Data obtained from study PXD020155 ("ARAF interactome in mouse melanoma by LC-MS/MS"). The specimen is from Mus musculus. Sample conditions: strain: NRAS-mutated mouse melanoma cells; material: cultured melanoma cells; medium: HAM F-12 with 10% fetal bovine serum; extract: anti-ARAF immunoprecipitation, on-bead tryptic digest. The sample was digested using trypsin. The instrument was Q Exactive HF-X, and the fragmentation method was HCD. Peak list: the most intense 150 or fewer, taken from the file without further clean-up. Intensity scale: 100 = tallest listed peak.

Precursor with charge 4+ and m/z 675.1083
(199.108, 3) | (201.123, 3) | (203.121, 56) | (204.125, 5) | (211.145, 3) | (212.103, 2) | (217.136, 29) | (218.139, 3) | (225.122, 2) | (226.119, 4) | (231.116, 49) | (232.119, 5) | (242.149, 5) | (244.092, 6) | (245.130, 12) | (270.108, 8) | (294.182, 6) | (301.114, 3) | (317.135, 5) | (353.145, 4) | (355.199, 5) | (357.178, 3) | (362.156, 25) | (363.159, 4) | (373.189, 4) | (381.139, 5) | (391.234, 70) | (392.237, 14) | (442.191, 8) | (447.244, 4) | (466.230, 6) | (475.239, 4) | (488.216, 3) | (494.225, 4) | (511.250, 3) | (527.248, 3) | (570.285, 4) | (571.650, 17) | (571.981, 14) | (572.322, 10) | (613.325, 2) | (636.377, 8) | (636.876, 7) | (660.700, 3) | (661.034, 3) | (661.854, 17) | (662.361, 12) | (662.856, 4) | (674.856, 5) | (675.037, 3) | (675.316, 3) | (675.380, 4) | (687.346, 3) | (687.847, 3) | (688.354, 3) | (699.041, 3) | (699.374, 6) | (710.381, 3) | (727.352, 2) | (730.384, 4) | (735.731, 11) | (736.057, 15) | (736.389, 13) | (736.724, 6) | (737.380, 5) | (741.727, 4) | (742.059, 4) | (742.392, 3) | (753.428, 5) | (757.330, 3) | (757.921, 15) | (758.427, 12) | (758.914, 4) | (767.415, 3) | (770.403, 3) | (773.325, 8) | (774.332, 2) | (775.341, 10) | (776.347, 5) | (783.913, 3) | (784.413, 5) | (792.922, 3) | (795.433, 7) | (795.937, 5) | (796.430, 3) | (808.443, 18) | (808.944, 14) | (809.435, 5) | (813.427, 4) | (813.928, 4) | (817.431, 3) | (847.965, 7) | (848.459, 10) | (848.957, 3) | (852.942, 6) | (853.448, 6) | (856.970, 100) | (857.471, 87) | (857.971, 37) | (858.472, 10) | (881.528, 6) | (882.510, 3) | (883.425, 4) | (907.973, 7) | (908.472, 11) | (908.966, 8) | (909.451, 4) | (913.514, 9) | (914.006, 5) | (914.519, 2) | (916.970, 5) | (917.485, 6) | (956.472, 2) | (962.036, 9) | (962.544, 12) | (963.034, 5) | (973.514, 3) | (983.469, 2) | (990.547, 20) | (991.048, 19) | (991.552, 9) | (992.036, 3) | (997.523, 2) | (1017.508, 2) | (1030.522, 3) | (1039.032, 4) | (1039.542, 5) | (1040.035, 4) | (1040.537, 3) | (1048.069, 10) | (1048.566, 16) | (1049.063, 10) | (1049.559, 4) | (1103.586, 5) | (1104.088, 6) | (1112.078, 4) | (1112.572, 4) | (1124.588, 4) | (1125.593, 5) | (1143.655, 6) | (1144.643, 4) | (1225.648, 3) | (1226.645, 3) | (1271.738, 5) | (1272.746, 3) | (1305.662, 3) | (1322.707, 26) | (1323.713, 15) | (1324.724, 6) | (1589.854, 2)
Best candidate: MVMIQDGPLPTGADKPLRITGDPFK (99%)
Calculated mass: 2696.4030 Da
Share of listed intensity explained: 68%
Bonds covered: 14 of 24
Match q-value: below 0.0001
Source protein: Far upstream element (FUSE) binding protein 3 (Fubp3, Q3TIX6)
Stretches of unproven order: M1-V2, G12-D14, P16-D22, F24-K25
Peak annotations: 294.18 (y(2)), 391.23 (y(3)), 1143.66 (y(10)), 1271.74 (y(11)), 636.38 (y(11)++), 757.92 (y(14)++), 808.44 (y(15)++), 856.97 (y(16)++), 571.65 (y(16)+++), 913.51 (y(17)++), 962.04 (y(18)++), 990.55 (y(19)++), 660.70 (y(19)+++), 1048.07 (y(20)++), 699.04 (y(20)+++), 1112.08 (y(21)++), 741.73 (y(21)+++), 231.12 (b(2)), 362.16 (b(3)), 475.24 (b(4)), 775.34 (b(7)), 847.97 (y(16)-H2O++), 848.46 (y(16)-NH3++), 1103.59 (y(21)-NH3++), 1225.65 (y(23)-NH3++), 757.33 (b(7)-H2O), 203.12 (a(2)), 447.24 (a(4)), 199.11 (int PT), 211.15 (int PL), 217.14 (int MI-CO), 242.15 (int IQ), 244.09 (int QD), 245.13 (int MI), 270.11 (int DGP), 301.11 (int QDG), 357.18 (int IQD), 373.19 (int MIQ), 442.19 (int PTGAD), 488.22 (int MIQD), 570.29 (int PTGADK), 204.13 (a(2) isotope), 218.14 (int MI-CO isotope), 232.12 (b(2) isotope), 363.16 (b(3) isotope), 392.24 (y(3) isotope), 571.98 (y(16)+++ isotope), 636.88 (y(11)++ isotope), 661.03 (y(19)+++ isotope), 699.37 (y(20)+++ isotope), 742.06 (y(21)+++ isotope), 742.39 (y(21)+++ 2nd isotope), 758.43 (y(14)++ isotope), 776.35 (b(7) isotope), 808.94 (y(15)++ isotope), 848.96 (y(16)-NH3++ isotope), 857.47 (y(16)++ isotope), 857.97 (y(16)++ 2nd isotope), 858.47 (y(16)++ 3rd isotope), 962.54 (y(18)++ isotope), 991.05 (y(19)++ isotope), 991.55 (y(19)++ 2nd isotope), 1048.57 (y(20)++ isotope), 1049.06 (y(20)++ 2nd isotope), 1049.56 (y(20)++ 3rd isotope), 1104.09 (y(21)-NH3++ isotope), 1112.57 (y(21)++ isotope), 1272.75 (y(11) isotope)